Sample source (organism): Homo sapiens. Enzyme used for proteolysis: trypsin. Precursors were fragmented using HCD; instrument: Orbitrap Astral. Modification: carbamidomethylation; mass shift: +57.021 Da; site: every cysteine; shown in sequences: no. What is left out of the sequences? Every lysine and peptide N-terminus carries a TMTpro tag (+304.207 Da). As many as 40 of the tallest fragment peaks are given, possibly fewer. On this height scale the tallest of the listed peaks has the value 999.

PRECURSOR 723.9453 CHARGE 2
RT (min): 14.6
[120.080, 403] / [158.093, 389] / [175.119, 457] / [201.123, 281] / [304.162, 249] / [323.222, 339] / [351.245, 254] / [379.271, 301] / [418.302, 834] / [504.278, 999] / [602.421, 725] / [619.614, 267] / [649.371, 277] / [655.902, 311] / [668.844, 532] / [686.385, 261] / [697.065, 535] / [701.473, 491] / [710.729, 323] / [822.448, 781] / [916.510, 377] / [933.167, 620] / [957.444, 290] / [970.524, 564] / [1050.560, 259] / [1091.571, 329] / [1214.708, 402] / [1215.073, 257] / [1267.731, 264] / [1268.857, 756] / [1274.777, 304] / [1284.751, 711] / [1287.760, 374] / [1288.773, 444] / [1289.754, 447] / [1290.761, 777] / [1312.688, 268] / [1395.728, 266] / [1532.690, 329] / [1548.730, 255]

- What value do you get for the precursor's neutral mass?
  By the relation M = (m/z − 1.00728) × 2, M is 1445.876 Da.

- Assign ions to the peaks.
  158.093  y1-NH3
175.119  y1
304.162  y2
418.302  b1
504.278  y4
602.421  b3
916.510  y8

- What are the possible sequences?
  LIAVLESIER
Certainty: 99%

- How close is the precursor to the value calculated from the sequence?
  Referenced to the computed m/z of 723.9462, the error is -1.2 ppm.

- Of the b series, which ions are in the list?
  b1 and b3.